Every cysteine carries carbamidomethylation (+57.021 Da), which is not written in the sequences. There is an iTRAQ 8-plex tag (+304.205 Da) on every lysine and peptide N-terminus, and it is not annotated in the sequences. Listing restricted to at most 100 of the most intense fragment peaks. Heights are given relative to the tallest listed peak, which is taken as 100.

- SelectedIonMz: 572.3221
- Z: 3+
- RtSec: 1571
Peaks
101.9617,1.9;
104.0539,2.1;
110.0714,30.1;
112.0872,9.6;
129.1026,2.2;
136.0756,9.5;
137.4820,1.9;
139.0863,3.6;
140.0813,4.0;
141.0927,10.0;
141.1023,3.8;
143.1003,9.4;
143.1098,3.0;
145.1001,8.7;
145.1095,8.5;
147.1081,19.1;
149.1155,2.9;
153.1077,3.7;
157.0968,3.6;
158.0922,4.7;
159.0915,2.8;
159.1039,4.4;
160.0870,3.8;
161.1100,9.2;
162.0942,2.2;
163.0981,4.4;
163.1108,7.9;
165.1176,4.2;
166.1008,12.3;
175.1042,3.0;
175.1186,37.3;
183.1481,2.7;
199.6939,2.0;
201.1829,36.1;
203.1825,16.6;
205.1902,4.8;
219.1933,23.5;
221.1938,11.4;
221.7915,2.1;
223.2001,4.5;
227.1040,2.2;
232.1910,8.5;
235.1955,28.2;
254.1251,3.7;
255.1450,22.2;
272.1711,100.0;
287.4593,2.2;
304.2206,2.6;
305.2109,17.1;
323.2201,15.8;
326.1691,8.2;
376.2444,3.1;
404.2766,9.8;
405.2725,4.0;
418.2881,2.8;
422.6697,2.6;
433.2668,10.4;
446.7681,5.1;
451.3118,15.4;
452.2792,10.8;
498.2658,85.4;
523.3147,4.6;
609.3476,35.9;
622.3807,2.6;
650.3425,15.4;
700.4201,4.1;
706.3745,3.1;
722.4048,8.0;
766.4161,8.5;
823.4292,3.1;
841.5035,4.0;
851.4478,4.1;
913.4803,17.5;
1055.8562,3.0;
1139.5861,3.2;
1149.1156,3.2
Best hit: FAVNRPLDPEPR (high, 98%)
Mods: only the fixed ones; Molecular formula: C70[13C]7H123N22[15N]O21; Calculated mass: 1713.9469 Da; Precursor error: -1.4 ppm; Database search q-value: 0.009; Order not shown by the fragments: N4-R5, P6-D8, P9-E10
Peak annotations: 175.12 y1, 272.17 y2, 498.27 y4, 823.43 y7, 452.28 b1, 523.31 b2, 622.38 b3, 446.77 b5^2, 609.35 b8^2, 158.09 y1-17, 255.15 y2-17, 326.17 internal PLD, 112.09 Imm-R-17, 305.21 tag ion

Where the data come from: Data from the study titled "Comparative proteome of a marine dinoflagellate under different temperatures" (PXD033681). The biological source of the sample is Prorocentrum donghaiense. The study asks how temperature changes the proteome of the marine dinoflagellate Prorocentrum donghaiense. Cultures were acclimated semi-continuously at 19, 22, 25 and 28 °C, and two biological replicates per temperature were combined in one iTRAQ 8-plex set that was fractionated before LC-MS/MS. Conditions of this sample: material: cells; medium: K medium in filtered seawater (30 psu); itraq mix: 19, 22, 25 and 28 °C, two biological replicates each. Enzyme: trypsin. Instrument and fragmentation method: Q Exactive, HCD.